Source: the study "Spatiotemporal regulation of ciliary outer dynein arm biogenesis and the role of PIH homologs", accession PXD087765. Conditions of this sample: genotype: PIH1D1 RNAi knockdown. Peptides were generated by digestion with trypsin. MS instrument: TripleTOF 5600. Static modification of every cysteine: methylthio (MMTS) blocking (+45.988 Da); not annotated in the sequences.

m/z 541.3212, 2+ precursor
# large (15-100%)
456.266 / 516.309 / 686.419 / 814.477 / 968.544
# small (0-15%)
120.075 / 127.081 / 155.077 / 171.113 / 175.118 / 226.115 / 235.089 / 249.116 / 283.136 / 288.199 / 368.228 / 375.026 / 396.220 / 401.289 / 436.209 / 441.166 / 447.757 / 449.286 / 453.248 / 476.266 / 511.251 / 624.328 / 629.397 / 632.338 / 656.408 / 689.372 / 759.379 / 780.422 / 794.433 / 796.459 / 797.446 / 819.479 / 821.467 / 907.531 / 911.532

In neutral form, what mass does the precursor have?
Neutral mass = 2 × (m/z − 1.00728) = 1080.628 Da.

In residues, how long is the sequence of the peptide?
10 amino acid residues.

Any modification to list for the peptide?
No reportable modification.

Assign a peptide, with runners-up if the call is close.
LGPQGIDLLR, very high, 99%

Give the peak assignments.
456.266: y8^2, 686.419: y6, 968.544: y9, 814.477: y7, 516.309: y4, 797.446: y7-NH3, 401.289: y3, 629.397: y5, 911.532: y8, 283.136: internal GPQ, 226.115: internal PQ, 175.118: y1, 447.757: y8-NH3^2, 511.251: internal PQGID, 624.328: internal PQGIDL, 288.199: y2, 396.220: b4, 436.209: b5-NH3, 453.248: b5, 476.266: y9-NH3^2, 794.433: b8, 368.228: a4, 796.459: y7-H2O, 907.531: b9, 171.113: b2

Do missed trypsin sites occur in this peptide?
No site was missed.

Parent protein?
Cell division control protein 2 homolog 1 (CRK1, P38973), residues 266 to 275.

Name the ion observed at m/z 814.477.
m/z 814.477 is y7: the last 7 residues (QGIDLLR), charge 1+.

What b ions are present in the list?
b2, b4, b5, b8 and b9.